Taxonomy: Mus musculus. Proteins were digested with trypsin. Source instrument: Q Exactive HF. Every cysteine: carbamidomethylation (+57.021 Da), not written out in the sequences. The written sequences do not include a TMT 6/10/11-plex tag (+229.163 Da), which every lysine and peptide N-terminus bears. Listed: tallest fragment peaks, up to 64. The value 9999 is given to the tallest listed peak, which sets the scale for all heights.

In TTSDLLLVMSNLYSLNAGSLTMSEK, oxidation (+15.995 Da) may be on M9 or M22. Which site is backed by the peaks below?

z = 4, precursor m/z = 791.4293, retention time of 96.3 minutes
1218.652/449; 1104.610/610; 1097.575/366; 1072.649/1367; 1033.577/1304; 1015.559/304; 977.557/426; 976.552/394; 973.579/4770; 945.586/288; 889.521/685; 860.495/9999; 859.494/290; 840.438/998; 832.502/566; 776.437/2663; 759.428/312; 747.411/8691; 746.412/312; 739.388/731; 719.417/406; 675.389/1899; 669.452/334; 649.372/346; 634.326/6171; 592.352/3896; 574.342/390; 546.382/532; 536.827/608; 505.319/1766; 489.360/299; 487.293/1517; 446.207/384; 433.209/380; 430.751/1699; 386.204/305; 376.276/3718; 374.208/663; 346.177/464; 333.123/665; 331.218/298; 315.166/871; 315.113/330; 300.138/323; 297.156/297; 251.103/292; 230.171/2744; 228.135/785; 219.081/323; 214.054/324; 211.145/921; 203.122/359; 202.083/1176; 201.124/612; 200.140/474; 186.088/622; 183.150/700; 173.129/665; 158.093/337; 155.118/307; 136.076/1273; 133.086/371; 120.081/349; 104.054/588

The peptide is TTSDLLLVMSNLYSLNAGSLTM[Oxidation]SEK; the site is M22. Evidence: y4 at 739.388, y5 at 840.438 and y8 at 1097.575. Fits M22. Does not fit M9.

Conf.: confident, 99%
Marked peaks:
  104.054 imm M
  136.076 imm Y
  158.093 int NA-CO
  173.129 int SL-CO
  186.088 int NA
  200.140 int NL-CO
  201.124 int SL
  202.083 int SN
  219.081 int MS
  228.135 int NL
  230.171 intact tag
  251.103 int YS
  297.156 int SNL-H2O
  315.113 int MSN-H2O
  315.166 int SNL
  331.218 b1
  333.123 int MSN
  376.276 y1
  386.204 int SLNA
  446.207 int MSNL
  505.319 y2
  574.342 y3-H2O
  592.352 y3
  634.326 b4
  675.389 y4-CH4SO
  719.417 a5
  739.388 y4
  747.411 b5
  776.437 y5-CH4SO
  832.502 a6
  840.438 y5
  860.495 b6
  889.521 y6-CH4SO
  945.586 a7
  973.579 b7
  976.552 y7-CH4SO
  977.557 y7-CH4SO 13C
  1033.577 y8-CH4SO
  1072.649 b8
  1097.575 y8
  1104.610 y9-CH4SO
  1218.652 y10-CH4SO